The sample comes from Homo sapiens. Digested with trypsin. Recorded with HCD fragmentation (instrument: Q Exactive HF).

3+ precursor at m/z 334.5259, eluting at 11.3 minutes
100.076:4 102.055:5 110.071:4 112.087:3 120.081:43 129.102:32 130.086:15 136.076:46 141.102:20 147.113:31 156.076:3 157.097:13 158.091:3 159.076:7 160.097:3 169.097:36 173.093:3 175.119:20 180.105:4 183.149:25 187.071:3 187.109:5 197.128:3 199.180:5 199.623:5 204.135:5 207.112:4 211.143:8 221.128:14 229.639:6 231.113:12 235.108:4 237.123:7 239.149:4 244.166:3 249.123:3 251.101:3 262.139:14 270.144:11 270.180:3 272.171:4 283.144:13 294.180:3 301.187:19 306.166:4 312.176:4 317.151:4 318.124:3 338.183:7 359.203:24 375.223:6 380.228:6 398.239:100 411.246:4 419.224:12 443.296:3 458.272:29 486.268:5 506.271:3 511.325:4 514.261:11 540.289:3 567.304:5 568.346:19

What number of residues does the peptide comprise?
Residue count: 8.

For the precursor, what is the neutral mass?
1000.556 Da = 3 × (m/z − 1.00728).

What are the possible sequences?
VREELIDK
Match confidence: very high, 98%
Runners-up: -

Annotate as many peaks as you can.
147.113 y1 | 262.139 y2 | 375.223 y3 | 514.261 b4 | 129.102 y1-H2O | 130.086 y1-NH3 | 239.149 b2-NH3 | 120.081 b2-NH3²⁺ | 249.123 b4-NH3²⁺ | 419.224 b7-H2O²⁺ | 486.268 a4 | 102.055 imm. E | 112.087 imm. R-NH3